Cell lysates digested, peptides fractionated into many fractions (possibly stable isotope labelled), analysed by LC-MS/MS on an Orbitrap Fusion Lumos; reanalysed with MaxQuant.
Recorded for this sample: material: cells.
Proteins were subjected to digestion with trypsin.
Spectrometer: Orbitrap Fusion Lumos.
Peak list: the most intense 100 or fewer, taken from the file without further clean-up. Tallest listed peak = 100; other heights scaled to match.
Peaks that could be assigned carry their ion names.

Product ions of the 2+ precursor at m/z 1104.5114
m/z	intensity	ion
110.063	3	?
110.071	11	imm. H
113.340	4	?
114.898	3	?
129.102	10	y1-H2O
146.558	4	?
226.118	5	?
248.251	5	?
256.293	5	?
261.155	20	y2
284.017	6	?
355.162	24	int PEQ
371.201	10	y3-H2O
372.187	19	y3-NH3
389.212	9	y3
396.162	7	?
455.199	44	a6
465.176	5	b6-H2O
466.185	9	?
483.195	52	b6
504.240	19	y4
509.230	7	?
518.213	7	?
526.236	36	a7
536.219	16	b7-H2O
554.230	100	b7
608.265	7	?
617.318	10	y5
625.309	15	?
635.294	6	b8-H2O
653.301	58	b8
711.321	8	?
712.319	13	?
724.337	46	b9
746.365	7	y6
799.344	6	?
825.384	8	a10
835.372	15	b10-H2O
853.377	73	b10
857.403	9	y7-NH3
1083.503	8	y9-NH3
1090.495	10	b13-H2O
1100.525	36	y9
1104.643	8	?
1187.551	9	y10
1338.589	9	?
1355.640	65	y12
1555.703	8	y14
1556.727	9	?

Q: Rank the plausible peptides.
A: SGGSGHAVAEPASPEQELDQNK (confident)

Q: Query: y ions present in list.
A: y2, y3, y4, y5, y6, y9, y10, y12 and y14.

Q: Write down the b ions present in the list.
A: b6, b7, b8, b9 and b10.

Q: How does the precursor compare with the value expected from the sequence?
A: Theory gives m/z 1104.5118; the error is then -0.4 ppm.